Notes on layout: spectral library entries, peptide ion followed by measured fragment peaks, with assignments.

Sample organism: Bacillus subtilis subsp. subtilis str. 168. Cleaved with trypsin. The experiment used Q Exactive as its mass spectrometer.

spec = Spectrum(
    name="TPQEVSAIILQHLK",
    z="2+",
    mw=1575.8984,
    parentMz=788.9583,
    m_z=[101.071, 104.054, 106.049, 110.072, 120.081, 129.102, 136.062, 136.076, 147.113, 155.083, 171.112, 186.124, 199.108, 226.119, 228.134, 243.108, 251.151, 258.108, 292.115, 327.168, 355.162, 397.260, 454.229, 456.209, 525.314, 527.285, 555.276, 638.397, 681.400, 751.483, 826.424, 829.440, 864.569, 876.526, 935.597, 939.501, 1022.633, 1121.695, 1248.671, 1250.731],
    int=[54, 16, 16, 46, 18, 20, 27, 16, 17, 10, 49, 10, 27, 43, 9, 10, 27, 23, 10, 19, 30, 36, 19, 41, 18, 10, 14, 23, 14, 23, 17, 17, 17, 8, 17, 7, 100, 37, 8, 17],
    ann=["Q immonium", "", "", "H immonium", "", "y1-H2O", "", "", "y1", "", "a2", "", "b2", "int(PQ)", "", "", "int(HL)", "int(QE)", "", "b3", "int(PQE)", "y3", "int(PQEV)", "b4", "y4", "a5", "b5", "y5", "y12-NH3++", "y6", "b8", "", "y7", "", "y8", "b9", "y9", "y10", "", "y11"]
)
Reliability: 99%

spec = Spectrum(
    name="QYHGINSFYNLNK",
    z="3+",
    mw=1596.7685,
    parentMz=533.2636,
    m_z=[101.071, 110.072, 120.081, 129.066, 129.102, 130.087, 136.076, 138.092, 143.118, 147.113, 155.082, 174.106, 175.120, 183.149, 192.070, 200.104, 201.124, 207.113, 224.041, 226.118, 228.135, 235.107, 239.096, 261.156, 263.102, 278.115, 292.068, 374.242, 469.181, 474.256, 488.283, 582.267, 651.347, 684.390, 689.381, 702.358, 767.371, 782.355, 798.411, 802.468],
    int=[6, 22, 100, 6, 49, 11, 44, 9, 11, 16, 10, 4, 9, 21, 14, 12, 7, 9, 6, 10, 8, 43, 5, 25, 11, 14, 10, 6, 6, 12, 13, 6, 28, 20, 9, 12, 10, 4, 7, 8],
    ann=["a1", "H immonium", "F immonium", "", "y1-H2O", "y1-NH3", "Y immonium", "", "", "y1", "", "", "", "", "", "", "", "int(SF-CO)", "", "", "int(IN)", "int(SF)", "", "y2", "", "int(YN)", "", "y3", "b4-NH3", "", "y4", "b5-NH3", "y5", "", "", "", "", "b7-H2O", "y6", ""]
)
Reliability: 99%